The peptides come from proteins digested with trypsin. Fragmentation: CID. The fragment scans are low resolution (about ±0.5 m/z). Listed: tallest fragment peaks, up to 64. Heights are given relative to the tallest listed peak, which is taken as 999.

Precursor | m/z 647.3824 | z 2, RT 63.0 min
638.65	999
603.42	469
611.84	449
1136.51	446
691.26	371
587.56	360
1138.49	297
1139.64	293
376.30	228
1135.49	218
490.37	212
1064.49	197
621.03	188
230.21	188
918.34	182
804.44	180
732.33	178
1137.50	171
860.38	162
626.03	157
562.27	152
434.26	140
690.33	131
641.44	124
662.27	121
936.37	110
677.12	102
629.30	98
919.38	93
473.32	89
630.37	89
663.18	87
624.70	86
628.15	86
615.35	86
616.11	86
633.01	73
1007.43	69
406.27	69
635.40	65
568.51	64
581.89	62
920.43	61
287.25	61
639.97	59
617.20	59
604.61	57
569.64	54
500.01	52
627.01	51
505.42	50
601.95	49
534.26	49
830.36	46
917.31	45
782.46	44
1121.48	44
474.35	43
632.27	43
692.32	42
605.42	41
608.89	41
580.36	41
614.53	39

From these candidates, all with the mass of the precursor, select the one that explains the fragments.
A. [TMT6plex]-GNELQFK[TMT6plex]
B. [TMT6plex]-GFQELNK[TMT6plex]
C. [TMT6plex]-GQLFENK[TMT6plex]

B fits best.

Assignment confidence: almost certain
Identified fragments: 287.25 is b1, 376.30 is y1, 406.27 is a2, 434.26 is b2, 473.32 is y2-17, 490.37 is y2, 534.26 is a3, 562.27 is b3, 603.42 is y3, 604.61 is y3 iso1, 638.65 is precursor-18^2, 691.26 is b4, 692.32 is b4 iso1, 732.33 is y4, 804.44 is b5, 860.38 is y5, 918.34 is b6, 919.38 is b6 iso1, 1007.43 is y6